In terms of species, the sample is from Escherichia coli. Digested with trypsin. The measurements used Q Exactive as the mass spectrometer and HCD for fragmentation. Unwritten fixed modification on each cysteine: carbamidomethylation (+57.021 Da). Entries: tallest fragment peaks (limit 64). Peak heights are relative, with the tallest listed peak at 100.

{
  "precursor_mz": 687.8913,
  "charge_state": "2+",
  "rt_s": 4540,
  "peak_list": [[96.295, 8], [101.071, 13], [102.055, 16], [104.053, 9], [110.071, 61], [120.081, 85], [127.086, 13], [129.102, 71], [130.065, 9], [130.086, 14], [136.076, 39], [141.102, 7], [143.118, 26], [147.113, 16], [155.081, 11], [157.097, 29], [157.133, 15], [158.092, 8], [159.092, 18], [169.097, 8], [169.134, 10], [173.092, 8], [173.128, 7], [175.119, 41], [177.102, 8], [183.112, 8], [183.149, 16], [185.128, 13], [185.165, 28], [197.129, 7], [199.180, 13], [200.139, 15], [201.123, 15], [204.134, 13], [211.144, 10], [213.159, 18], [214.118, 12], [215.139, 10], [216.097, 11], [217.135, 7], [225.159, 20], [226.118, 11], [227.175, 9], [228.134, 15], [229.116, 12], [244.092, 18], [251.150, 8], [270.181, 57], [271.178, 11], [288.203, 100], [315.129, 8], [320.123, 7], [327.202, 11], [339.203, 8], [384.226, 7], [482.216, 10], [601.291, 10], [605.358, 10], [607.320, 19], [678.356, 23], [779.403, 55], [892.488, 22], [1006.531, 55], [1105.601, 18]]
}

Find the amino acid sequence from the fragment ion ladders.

The precursor, m/z 687.8913 with charge state 2+, has neutral mass 1373.768 Da.

y-ion ladder, read starting at the C-terminus, from H2O plus a proton (19.018):
y1 175.119: +156.101 = R
y2 288.203: +113.084 = L/I
y ion 607.320: +319.117 = a gap, not read here
y ion 678.356: +71.036 = A
y ion 779.403: +101.047 = T
y ion 892.488: +113.085 = L/I
y ion 1006.531: +114.043 = N
y ion 1105.601: +99.070 = V
Final y -> MH+: 269.17 = tentatively L/I + R, order unknown

b ions, from the N-terminus, starting at a proton (1.007):
b ion 157.097: +156.090 = tentatively R, or G + V, order unknown
b ion 270.181: +113.084 = L/I

These singly charged ions give only part of the sequence: [gap 156.090]LVNLTA[gap 319.117]LR. L stands for leucine or isoleucine, which have the same mass.

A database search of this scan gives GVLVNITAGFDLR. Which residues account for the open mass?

156.090: GV, 156.090 by calculation
319.117: GFD, 319.117 by calculation
The whole peptide comes to 1373.767 Da, against 1373.768 measured.

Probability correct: 99%
Peak labels: imm F (120.08), a2 (129.10), internal TA-H2O (155.08), b2 (157.10), y1-NH3 (158.09), internal TA (173.09), y1 (175.12), internal VL-CO (185.17), internal IT-H2O (197.13), internal NI-CO (200.14), internal DL-CO (201.12), internal VL (213.16), internal VN (214.12), internal IT (215.14), internal NI (228.13), internal DL (229.12), b3 (270.18), y2-NH3 (271.18), y2 (288.20), internal GFD (320.12), internal LVN (327.20), y5 (607.32), y6 (678.36), y7 (779.40), y8 (892.49), y9 (1006.53), y10 (1105.60)